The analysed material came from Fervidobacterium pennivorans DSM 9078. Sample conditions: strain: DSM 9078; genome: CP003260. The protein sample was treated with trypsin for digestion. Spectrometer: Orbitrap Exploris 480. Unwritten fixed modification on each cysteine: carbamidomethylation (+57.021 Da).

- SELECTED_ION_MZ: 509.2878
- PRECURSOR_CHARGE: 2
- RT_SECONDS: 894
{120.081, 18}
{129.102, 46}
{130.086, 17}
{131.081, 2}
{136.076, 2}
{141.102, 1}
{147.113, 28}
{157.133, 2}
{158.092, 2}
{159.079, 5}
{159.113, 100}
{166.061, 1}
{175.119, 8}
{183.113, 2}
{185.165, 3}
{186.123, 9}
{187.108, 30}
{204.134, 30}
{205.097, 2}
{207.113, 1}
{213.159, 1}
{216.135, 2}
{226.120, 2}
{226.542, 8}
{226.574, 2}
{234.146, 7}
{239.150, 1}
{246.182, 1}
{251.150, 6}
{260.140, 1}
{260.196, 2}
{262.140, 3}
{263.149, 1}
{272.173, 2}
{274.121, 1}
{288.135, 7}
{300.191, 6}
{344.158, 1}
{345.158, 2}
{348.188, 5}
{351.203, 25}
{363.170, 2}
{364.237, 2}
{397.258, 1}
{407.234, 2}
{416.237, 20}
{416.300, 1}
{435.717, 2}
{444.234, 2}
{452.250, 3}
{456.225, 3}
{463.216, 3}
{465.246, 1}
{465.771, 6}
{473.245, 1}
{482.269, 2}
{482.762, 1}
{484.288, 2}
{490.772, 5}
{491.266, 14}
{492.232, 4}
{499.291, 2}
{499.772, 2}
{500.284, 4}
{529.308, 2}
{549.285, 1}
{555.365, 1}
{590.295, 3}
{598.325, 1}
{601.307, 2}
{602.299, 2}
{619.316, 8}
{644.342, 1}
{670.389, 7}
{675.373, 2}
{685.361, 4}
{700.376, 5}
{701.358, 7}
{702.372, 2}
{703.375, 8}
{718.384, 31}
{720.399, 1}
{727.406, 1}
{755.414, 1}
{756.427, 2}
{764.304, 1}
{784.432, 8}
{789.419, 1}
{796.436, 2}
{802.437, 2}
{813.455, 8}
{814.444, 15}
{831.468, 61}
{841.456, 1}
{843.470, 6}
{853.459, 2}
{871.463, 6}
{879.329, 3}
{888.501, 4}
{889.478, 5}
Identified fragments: 129.102 is y1-H2O, 130.086 is y1-NH3, 147.113 is y1, 159.113 is a2, 185.165 is internal-VI-CO, 187.108 is b2, 213.159 is internal-VI, 216.135 is y2-H2O, 234.146 is y2, 300.191 is b3, 348.188 is y3, 407.234 is y7-H2O++, 416.237 is y7++, 463.216 is y4, 465.771 is y8++, 484.288 is internal-IVRD, 500.284 is prec-H2O++, 555.365 is b5, 601.307 is y5-H2O, 619.316 is y5, 670.389 is b6, 700.376 is y6-H2O, 701.358 is y6-NH3, 718.384 is y6, 784.432 is b7, 813.455 is y7-H2O, 814.444 is y7-NH3, 831.468 is y7, 843.470 is a8, 853.459 is b8-H2O, 871.463 is b8
Sequence: SVIVRDNSK
ID confidence: 99%
Theoretical neutral mass: 1016.5615 Da
Error: -0.4 ppm
Intensity explained: 64%
Cleavages seen: 8 of 8
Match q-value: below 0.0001
Protein: Hydrogenase, Fe-only (Ferpe_0862, H9UBT3)
Location: 135-143
Protein's organism: Fervidobacterium pennivorans
Residues whose order the peaks leave open: none